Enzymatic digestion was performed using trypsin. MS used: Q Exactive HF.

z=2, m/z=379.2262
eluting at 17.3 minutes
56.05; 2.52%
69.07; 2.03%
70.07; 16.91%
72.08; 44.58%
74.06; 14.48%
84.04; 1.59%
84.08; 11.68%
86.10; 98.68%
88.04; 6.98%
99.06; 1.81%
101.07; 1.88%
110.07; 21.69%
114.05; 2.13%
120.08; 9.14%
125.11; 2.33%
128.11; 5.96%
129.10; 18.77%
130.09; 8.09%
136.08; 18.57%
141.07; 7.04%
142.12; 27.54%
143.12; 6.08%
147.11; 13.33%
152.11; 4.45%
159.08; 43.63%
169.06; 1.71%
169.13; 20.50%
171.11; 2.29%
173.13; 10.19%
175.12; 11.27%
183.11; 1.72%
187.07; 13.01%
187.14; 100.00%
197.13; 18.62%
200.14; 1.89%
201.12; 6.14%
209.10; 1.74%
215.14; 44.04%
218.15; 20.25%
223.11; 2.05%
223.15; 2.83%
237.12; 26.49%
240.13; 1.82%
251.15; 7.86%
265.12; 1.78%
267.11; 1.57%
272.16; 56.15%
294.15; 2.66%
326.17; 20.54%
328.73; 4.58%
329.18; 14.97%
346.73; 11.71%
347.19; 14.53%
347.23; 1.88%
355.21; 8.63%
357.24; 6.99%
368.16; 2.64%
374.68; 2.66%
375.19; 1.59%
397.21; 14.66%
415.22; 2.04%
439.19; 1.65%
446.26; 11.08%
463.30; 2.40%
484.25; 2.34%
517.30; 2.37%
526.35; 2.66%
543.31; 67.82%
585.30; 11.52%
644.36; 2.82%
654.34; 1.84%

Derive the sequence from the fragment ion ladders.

In neutral form, the 2+ precursor at m/z 379.2262 has a mass of 756.438 Da.

y series, reading in from the C-terminus, initial value water plus a proton (19.018):
y1 147.11: +128.09 = K
y2 218.15: +71.04 = A
y3 347.19: +129.04 = E
y4 446.26: +99.07 = V
y5 543.31: +97.05 = P
y6 644.36: +101.05 = T
Taking the last y ion from MH+ leaves 113.09 = L/I

The assignment is ITPVEAK, and calculation gives its mass as 756.438 Da. Telling L from I takes more than these masses.

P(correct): 99%
Explained peaks: 70.07: imm P, 72.08: imm V, 74.06: imm T, 84.04: imm E-H2O, 84.08: imm K-NH3, 86.10: imm L/I, 129.10: y(1)-H2O, 130.09: y(1)-NH3, 147.11: y(1), 187.14: a(2), 197.13: b(2)-H2O, 200.14: y(2)-H2O, 201.12: y(2)-NH3, 215.14: b(2), 218.15: y(2), 272.16: y(5)^2, 326.17: internal PVE, 329.18: y(3)-H2O, 347.19: y(3), 397.21: internal PVEA, 446.26: y(4), 543.31: y(5), 644.36: y(6)